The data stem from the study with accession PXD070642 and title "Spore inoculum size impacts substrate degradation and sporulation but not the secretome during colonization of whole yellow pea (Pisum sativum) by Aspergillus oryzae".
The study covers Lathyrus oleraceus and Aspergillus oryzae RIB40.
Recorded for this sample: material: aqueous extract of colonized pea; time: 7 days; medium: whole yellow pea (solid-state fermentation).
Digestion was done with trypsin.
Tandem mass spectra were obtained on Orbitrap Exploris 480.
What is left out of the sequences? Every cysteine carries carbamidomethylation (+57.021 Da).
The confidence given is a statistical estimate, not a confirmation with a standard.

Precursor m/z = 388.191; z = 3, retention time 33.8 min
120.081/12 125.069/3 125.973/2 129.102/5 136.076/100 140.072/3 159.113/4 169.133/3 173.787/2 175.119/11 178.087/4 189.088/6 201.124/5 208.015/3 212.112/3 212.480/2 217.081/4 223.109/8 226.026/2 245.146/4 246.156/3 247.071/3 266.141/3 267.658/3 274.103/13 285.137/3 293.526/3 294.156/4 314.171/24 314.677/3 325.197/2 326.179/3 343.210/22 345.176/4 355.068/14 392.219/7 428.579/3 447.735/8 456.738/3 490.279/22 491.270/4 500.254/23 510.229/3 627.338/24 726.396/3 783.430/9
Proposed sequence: YSEGVHFPAR
ID confidence: 99%
Elemental formula: C53H75N15O15; Matched intensity: 78%; Source protein: alkaline phosphatase (AO090012000725, Q2UC62); Location: 534-543; Species: Aspergillus oryzae; Measured neutral mass: 1161.551 Da; Order taken from the database: none
Peak labels: 120.081 (immonium F) | 136.076 (immonium Y) | 175.119 (y1) | 189.088 (int(SE-CO)) | 217.081 (int(SE)) | 223.109 (a2) | 246.156 (y2) | 274.103 (int(SEG)) | 285.137 (int(HF)) | 294.156 (int(GVH)) | 314.171 (y5++) | 325.197 (y3-H2O) | 326.179 (y3-NH3) | 343.210 (y3) | 392.219 (y7++) | 447.735 (y8-H2O++) | 456.738 (y8++) | 490.279 (y4) | 500.254 (y9++) | 627.338 (y5) | 726.396 (y6) | 783.430 (y7)